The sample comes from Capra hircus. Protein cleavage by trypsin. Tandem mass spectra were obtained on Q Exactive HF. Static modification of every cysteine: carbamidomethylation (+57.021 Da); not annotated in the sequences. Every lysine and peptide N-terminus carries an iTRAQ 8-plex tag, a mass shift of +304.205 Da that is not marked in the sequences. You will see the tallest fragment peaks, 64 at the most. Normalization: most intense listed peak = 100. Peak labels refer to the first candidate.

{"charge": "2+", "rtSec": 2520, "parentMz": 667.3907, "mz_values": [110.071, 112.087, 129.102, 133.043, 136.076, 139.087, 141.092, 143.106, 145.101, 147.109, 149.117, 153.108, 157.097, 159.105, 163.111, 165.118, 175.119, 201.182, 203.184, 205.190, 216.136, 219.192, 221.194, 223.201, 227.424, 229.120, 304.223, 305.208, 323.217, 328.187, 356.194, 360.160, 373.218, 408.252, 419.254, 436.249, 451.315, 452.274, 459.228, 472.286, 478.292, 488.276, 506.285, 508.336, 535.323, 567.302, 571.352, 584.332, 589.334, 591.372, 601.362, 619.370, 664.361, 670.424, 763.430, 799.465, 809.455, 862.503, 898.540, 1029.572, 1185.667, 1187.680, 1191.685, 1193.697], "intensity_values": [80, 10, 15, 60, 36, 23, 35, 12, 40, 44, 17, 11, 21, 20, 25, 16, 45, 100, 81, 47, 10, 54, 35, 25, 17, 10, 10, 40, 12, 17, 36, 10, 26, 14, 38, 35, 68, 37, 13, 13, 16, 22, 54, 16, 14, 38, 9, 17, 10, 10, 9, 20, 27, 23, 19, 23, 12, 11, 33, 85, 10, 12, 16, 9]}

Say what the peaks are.
112.087 imm. R-NH3, 175.119 y1, 356.194 y3-NH3, 373.218 y3, 408.252 a1, 436.249 b1, 472.286 y4, 535.323 b2, 571.352 y5, 664.361 b3, 670.424 y6, 763.430 b4, 799.465 y7, 862.503 b5, 898.540 y8

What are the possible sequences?
MVEVVVPTR
Estimated probability: 99%

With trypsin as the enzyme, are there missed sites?
The peptide contains none.